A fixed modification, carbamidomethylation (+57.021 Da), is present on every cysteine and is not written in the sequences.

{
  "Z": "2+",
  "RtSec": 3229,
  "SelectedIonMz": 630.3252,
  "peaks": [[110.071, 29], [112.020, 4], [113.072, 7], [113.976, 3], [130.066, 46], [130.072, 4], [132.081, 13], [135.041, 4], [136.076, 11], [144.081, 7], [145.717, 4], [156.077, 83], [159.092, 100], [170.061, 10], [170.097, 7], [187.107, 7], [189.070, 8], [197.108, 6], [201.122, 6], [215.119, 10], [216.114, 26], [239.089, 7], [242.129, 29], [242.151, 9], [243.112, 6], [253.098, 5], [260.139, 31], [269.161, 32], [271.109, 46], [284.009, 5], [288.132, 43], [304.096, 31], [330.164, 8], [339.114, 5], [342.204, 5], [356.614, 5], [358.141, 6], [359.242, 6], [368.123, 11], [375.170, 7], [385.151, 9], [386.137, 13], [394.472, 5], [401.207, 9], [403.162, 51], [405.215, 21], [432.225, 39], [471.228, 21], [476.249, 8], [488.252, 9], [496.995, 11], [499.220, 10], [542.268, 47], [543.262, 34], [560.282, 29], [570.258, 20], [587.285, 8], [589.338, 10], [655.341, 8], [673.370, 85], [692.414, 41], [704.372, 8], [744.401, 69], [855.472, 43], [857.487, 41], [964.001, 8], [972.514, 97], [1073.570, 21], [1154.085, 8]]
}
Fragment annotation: [(156.077, "y1 +H"), (269.161, "y2 +L"), (432.225, "y3 +Y"), (560.282, "y4 +Q"), (673.370, "y5 +L"), (744.401, "y6 +A"), (857.487, "y7 +L"), (972.514, "y8 +D"), (1073.570, "y9 +T"), (288.132, "b2 +WT"), (403.162, "b3 +D"), (587.285, "b5 +LA"), (542.268, "y4-H2O"), (543.262, "y4-NH3"), (385.151, "b3-H2O"), (260.139, "a2"), (375.170, "a3"), (242.151, "internal LQ"), (330.164, "internal TDL"), (405.215, "internal LQY"), (476.249, "internal ALQY"), (110.071, "immonium H"), (136.076, "immonium Y"), (159.092, "immonium W")]
Ranked matches:
1. WTDLALQYLH, probability 0.99
Molecular formula: C60H86N14O16
Precursor error: +1.0 ppm
Bonds covered: 9 of 9
Protein's organism: Homo sapiens
Probable co-eluting peptide: GMDVYGYLLAR, 2+, precursor 629.32. Ions: b2 189.070, b3 304.096, y3 359.242, y6 692.414, y7 855.472

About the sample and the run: Origin (species): Homo sapiens. Fragmented using HCD.